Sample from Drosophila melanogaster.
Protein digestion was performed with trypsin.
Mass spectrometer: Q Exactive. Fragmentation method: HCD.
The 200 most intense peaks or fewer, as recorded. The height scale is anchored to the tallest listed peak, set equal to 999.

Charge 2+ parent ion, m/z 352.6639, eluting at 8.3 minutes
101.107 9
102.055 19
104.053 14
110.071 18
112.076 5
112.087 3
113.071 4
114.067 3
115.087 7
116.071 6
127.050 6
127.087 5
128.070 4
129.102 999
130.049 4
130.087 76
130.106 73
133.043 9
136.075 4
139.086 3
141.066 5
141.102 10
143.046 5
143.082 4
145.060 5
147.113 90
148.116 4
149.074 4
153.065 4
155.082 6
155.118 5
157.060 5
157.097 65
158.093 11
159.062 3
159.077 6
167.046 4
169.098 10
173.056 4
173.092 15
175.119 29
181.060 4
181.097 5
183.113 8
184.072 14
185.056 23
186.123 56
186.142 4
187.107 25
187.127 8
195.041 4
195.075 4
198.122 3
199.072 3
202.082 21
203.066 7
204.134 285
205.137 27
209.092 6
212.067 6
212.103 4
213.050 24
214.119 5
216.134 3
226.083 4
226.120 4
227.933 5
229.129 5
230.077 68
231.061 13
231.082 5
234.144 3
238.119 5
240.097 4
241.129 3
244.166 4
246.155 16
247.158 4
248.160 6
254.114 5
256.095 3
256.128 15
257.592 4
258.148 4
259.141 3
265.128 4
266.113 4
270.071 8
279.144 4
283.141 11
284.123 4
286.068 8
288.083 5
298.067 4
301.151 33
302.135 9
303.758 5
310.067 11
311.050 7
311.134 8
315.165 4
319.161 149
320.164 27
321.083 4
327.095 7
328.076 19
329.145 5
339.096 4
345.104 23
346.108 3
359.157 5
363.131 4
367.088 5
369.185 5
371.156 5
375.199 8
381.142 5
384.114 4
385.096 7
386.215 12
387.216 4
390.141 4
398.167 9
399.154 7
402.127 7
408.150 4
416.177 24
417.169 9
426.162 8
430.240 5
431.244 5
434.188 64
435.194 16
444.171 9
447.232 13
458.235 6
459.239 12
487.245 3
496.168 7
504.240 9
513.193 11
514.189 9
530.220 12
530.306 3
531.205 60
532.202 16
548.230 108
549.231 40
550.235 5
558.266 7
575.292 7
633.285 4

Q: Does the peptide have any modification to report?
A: No, there is none to report.

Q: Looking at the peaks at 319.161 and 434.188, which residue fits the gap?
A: They sit 115.027 apart, and that matches aspartate (D) (residue mass 115.027).

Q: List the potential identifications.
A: GVNDDGK [99%]

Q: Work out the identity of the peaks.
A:
147.113	y1
204.134	y2
319.161	y3
434.188	y4
548.230	y5
157.097	b2
130.087	y1-17
186.123	y2-18
187.107	y2-17
301.151	y3-18
302.135	y3-17
416.177	y4-18
530.220	y5-18
531.205	y5-17
139.086	b2-18
254.114	b3-17
129.102	a2
145.060	internal DG-28
173.056	internal DG
202.082	internal ND-28
203.066	internal DD-28
214.119	internal VN
230.077	internal ND
231.061	internal DD
288.083	internal DDG
329.145	internal VND
345.104	internal NDD
402.127	internal NDDG
444.171	internal VNDD
101.107	Imm-K
130.106	a2 isotope
148.116	y1 isotope
187.127	y2-18 isotope
205.137	y2 isotope
231.082	internal ND isotope
320.164	y3 isotope
346.108	internal NDD isotope
435.194	y4 isotope
549.231	y5 isotope
550.235	y5 2nd isotope

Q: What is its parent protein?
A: Glutamine synthetase 2 cytoplasmic (Gs2, P20478), residues 334 to 340 (other genes whose proteins hold it: 1).

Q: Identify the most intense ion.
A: The peak at m/z 129.102 comes from a2, that is, the first 2 residues (GV), charge 1+, minus CO.